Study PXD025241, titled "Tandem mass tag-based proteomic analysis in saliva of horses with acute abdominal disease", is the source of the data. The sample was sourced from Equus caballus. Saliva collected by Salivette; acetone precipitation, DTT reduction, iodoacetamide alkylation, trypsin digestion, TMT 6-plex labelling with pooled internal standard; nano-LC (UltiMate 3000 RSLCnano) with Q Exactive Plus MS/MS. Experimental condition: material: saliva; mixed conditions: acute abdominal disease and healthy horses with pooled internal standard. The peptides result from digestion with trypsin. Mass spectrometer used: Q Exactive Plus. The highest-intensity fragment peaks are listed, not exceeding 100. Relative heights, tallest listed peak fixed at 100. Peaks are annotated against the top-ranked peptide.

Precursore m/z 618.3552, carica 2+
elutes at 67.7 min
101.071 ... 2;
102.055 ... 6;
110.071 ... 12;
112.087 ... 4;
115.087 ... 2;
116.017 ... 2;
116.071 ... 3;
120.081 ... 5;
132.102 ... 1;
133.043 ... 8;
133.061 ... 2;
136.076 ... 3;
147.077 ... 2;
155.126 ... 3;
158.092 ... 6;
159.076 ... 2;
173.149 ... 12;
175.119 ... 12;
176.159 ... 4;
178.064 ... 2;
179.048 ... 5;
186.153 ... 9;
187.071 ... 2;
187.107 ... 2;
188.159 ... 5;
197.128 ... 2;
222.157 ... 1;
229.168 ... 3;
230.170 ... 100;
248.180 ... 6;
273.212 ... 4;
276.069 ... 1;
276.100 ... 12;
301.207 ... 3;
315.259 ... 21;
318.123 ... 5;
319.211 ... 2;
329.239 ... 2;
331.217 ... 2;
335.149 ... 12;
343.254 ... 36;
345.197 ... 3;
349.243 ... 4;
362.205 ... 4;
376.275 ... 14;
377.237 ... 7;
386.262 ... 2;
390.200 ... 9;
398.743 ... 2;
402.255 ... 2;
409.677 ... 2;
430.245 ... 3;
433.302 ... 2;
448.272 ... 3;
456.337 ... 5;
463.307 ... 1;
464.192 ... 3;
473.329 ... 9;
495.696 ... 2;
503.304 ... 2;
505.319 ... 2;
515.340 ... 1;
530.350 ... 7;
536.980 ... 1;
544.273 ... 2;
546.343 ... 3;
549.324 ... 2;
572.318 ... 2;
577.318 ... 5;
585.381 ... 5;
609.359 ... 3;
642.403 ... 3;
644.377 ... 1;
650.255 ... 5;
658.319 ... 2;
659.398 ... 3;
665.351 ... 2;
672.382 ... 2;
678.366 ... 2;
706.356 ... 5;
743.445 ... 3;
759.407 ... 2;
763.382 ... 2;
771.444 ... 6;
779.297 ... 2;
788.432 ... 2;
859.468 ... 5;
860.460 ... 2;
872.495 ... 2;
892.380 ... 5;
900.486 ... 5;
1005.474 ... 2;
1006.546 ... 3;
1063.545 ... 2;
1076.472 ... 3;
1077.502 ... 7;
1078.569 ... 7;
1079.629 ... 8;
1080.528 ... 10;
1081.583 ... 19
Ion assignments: y1 +K(+229.16) at 376.275, y2 +P at 473.329, y3 +G at 530.350, y4 +E at 659.398, y5 +E at 788.432, y6 +A at 859.468, y6++ at 430.245, b1 +(+229.16)-F at 377.237, b2 +A at 448.272, b3 +E at 577.318, b4 +E at 706.356, b5 +G at 763.382, a1 at 349.243, a3 at 549.324, a4 at 678.366, prec-H2O++ at 609.359, imm E at 102.055, imm F at 120.081, intact tag at 230.170
Best candidate: (+229.16)-FAEEGPK(+229.16)
Assignment confidence: medium, 75%
Other contenders: anything else (very low, 25%)